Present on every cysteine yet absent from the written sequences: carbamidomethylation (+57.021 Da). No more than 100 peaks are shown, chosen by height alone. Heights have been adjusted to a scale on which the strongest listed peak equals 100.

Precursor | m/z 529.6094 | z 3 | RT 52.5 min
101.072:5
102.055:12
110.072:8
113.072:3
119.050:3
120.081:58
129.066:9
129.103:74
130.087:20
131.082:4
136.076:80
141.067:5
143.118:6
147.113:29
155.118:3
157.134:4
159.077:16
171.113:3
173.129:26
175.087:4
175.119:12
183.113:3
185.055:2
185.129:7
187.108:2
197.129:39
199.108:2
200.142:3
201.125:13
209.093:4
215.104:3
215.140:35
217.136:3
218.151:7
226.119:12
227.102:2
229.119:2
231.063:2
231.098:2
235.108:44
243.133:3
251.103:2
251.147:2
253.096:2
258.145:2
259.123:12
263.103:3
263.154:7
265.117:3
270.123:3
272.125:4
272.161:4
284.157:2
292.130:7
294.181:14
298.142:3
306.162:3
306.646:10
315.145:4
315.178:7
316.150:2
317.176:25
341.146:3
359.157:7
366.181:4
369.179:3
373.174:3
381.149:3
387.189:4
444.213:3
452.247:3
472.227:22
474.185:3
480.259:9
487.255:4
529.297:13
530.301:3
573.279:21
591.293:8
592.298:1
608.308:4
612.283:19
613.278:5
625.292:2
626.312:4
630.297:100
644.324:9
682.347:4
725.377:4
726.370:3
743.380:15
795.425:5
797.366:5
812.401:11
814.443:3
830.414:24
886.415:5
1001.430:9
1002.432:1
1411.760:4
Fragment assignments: 175.12 is y1 +R, 472.23 is y4 +SH[Oxidation]G, 630.30 is y6 +GT, 743.38 is y7 +I, 830.41 is y8 +S, 159.08 is b2 +TG, 258.15 is b3 +V, 373.17 is b4 +D, 644.32 is b7 +SLA, 612.28 is y6-H2O, 306.65 is y6-H2O++, 725.38 is y7-H2O, 812.40 is y8-H2O, 141.07 is b2-H2O, 626.31 is b7-H2O, 131.08 is a2, 272.13 is int GVD, 272.16 is int SLA, 298.14 is int DSL-H2O, 316.15 is int DSL, 359.16 is int GVDS, 387.19 is int DSLA, 110.07 is imm H
Plausible peptides:
1) TGVDSLAISIGTSH[Oxidation]GR (confidence 0.70)
Precursor neutral mass: 1585.806 Da

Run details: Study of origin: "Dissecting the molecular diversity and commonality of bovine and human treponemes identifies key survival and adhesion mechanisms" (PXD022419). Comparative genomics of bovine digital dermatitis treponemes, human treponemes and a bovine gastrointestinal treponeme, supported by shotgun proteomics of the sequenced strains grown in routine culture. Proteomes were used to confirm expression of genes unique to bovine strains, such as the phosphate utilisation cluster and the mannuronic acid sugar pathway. Enzyme used for proteolysis: trypsin. Mass spectrometer: Q Exactive.